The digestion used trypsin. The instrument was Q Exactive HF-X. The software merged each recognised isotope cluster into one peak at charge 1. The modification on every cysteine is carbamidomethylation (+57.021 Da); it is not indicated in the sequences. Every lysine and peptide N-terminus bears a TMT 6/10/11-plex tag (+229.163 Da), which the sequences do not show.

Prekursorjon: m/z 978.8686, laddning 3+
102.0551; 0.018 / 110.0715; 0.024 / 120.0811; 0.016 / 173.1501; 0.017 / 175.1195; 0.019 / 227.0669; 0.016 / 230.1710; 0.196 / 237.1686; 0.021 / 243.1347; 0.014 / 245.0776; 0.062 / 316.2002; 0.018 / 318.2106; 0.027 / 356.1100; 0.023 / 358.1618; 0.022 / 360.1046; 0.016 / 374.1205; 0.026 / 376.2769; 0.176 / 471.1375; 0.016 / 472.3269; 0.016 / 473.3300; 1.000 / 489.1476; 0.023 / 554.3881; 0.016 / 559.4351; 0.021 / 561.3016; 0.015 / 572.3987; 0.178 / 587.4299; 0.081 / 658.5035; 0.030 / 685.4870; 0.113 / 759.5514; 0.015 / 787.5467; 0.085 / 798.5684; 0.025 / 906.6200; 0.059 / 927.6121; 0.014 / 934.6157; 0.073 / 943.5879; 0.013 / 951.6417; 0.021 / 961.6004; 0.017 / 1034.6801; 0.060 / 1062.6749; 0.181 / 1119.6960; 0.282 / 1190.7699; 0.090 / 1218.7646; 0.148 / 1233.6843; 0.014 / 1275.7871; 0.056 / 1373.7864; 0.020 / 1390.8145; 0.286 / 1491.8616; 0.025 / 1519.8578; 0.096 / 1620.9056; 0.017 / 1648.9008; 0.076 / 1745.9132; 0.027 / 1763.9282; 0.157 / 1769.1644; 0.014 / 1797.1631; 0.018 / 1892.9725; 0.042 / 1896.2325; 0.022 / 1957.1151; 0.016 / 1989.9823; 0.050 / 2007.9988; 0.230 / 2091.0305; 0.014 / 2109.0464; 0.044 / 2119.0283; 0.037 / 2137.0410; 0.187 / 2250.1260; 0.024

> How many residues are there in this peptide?
20 amino acid residues.

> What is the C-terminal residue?
It is lysine (K).

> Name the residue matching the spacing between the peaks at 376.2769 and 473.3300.
The step is 97.0531; proline (P) has residue mass 97.0528 and matches it.

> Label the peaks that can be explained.
imm E (102.0551); imm F (120.0811); int DE-H2O (227.0669); whole tag (230.1710); y2++ (237.1686); int EI (243.1347); int DE (245.0776); int DEE-H2O (356.1100); int DEI (358.1618); int DED (360.1046); int DEE (374.1205); y1 (376.2769); y2 (473.3300); int DEED (489.1476); y3-H2O (554.3881); a1 (559.4351); y3 (572.3987); b1 (587.4299); a2 (658.5035); y4 (685.4870); a3 (759.5514); b3 (787.5467); y5 (798.5684); a4 (906.6200); y6 (927.6121); b4 (934.6157); a5 (1034.6801); b5 (1062.6749); b6 (1119.6960); a7 (1190.7699); b7 (1218.7646); b8 (1275.7871); b9-NH3 (1373.7864); b9 (1390.8145); a10 (1491.8616); b10 (1519.8578); a11 (1620.9056); b11 (1648.9008); b12-H2O (1745.9132); b12 (1763.9282); b13 (1892.9725); b14-H2O (1989.9823); b14 (2007.9988); a15 (2109.0464); b15-H2O (2119.0283); b15 (2137.0410); b16 (2250.1260)

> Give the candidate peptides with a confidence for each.
KVTFQGVGDEEDEDEIIVPK
Reliability: confident, 99%

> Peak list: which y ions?
y1, y2, y3, y4, y5 and y6.

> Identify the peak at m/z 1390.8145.
The identity of the m/z 1390.8145 peak is b9: the first 9 residues (KVTFQGVGD), charge 1+.